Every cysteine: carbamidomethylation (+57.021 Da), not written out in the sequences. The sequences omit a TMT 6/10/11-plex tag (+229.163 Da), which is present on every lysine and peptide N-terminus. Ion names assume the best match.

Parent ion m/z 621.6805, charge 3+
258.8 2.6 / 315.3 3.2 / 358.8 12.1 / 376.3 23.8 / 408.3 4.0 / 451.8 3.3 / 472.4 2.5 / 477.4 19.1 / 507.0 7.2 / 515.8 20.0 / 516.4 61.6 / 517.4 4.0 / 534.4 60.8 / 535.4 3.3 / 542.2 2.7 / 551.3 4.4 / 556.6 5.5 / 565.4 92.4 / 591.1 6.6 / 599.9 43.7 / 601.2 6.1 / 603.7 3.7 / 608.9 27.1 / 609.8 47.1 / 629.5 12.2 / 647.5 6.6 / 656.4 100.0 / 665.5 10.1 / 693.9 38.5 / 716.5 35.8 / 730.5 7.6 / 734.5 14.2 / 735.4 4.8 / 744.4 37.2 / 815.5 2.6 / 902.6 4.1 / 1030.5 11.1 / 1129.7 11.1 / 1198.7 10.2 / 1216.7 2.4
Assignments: 376.3 y1; 451.8 b7^2+; 472.4 y7-18^2+; 477.4 y2; 507.0 b8-18^2+; 515.8 b8^2+; 534.4 y3; 535.4 y3 M+1; 556.6 b9-18^2+; 565.4 b9^2+; 599.9 b10-18^2+; 608.9 b10^2+; 629.5 y4-18; 647.5 y4; 656.4 b11-18^2+; 665.5 b11^2+; 693.9 b12^2+; 716.5 y5-18; 730.5 b5; 734.5 y5; 744.4 b13^2+; 815.5 y6-18; 902.6 b7; 1030.5 b8; 1129.7 b9; 1198.7 b10-18; 1216.7 b10
Possible identities:
1. SGELNGDQVSLGTK, 0.99
Modified residues: only the fixed ones; Elemental formula: C73[13C]8H137N19[15N]2O28; Calculated mass: 1862.0151 Da; Share of listed intensity explained: 79%; Bond coverage: 8 of 13; Source protein: Protein CUSTOS (CUSTOS, Q96C57); Protein positions: 223-236; Neutral mass: 1862.020 Da; Order not fixed by the main ion series: S1-N5, G6-D7

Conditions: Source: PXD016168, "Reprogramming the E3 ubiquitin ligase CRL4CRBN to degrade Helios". Taxonomy: Homo sapiens. Recorded for this sample: run type: fraction series; strain: Jurkat; material: cells; health: T-cell acute lymphoblastic leukemia cell line; time: 4 hours; tmt channels: vehicle (DMSO) x3, ALV1 1 µM, ALV2 1 µM; fraction: 21. Proteolysis: trypsin. These are CID spectra acquired on Orbitrap Fusion Lumos. Fragment masses are of low resolution, good to about 0.5 m/z.